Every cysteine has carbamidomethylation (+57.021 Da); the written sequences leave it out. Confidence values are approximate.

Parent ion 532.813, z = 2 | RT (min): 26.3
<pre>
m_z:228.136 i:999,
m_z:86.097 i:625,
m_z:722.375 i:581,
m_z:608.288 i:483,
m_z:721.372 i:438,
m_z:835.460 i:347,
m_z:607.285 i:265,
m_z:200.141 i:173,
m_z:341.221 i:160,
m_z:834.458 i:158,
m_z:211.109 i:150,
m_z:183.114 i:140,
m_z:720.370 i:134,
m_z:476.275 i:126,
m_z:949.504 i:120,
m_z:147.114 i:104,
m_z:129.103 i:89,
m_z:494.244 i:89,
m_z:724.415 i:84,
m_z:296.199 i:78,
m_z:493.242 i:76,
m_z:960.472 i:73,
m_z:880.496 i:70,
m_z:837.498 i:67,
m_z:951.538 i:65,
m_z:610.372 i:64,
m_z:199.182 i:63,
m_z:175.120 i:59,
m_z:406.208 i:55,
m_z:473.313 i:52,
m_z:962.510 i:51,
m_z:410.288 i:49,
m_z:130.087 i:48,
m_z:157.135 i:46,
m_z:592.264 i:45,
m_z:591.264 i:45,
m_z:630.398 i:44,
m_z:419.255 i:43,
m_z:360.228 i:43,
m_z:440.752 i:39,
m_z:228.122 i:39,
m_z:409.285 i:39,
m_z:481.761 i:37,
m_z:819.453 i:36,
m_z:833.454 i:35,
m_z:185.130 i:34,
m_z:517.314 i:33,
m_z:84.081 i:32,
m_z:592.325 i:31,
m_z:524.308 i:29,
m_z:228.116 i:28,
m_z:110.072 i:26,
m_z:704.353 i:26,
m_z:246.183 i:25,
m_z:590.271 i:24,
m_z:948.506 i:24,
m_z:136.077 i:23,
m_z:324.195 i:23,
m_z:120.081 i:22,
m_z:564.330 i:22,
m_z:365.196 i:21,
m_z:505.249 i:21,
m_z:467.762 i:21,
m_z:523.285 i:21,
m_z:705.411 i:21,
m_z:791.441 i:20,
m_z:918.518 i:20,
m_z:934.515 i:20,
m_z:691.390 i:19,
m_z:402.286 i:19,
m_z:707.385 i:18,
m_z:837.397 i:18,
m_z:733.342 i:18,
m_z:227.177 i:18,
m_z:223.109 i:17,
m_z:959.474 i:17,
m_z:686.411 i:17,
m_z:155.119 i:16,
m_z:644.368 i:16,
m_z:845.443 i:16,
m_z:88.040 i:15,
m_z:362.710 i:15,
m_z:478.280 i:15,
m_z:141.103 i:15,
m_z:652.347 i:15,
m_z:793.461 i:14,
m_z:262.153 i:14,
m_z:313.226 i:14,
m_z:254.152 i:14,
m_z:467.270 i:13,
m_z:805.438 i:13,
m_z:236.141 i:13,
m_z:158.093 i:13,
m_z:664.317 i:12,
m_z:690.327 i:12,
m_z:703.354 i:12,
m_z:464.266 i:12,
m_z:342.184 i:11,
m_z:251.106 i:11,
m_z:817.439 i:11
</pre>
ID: LNLNHLNVK (high, 99%)
Chemical formula: C47H81N15O13
Calculated mass: 1063.6138 Da
Backbone bonds with an ion: 8 of 8
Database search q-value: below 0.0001
Precursor neutral mass: 1063.611 Da
Annotated peaks:
147.114  y1+
246.183  y2+
360.228  y3+
473.313  y4+
610.372  y5+
724.415  y6+
362.710  y6++
837.498  y7+
419.255  y7++
951.538  y8+
476.275  y8++
228.136  b2+
341.221  b3+
592.325  b5+
705.411  b6+
819.453  b7+
918.518  b8+
129.103  y1-H2O+
130.087  y1-NH3+
707.385  y6-NH3+
934.515  y8-NH3+
467.762  y8-NH3++
211.109  b2-NH3+
324.195  b3-NH3+
200.141  a2+
313.226  a3+
564.330  a5+
524.308  precursor-NH3++
365.196  internal LNH
464.266  internal HLNV
478.280  internal LNHL
84.081  imm(K-NH3)
86.097  imm(L/I)
110.072  imm(H)
Likely also present: LASYLDKVR (2+, m/z 532.81): y1+ 175.120, b2+ 185.130, y3+ 402.286, y4+ 517.314, y5+ 630.398, b7+ 791.441, y6+ 793.461, y7+ 880.496

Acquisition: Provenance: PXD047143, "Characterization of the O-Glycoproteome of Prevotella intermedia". Sample origin: Prevotella intermedia ATCC 25611 = DSM 20706. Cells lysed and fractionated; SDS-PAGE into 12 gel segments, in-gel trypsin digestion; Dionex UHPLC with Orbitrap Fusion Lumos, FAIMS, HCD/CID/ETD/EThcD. The sample: strain: ATCC 25611. Protein digestion was performed with trypsin. The instrument in this experiment was Orbitrap Fusion Lumos.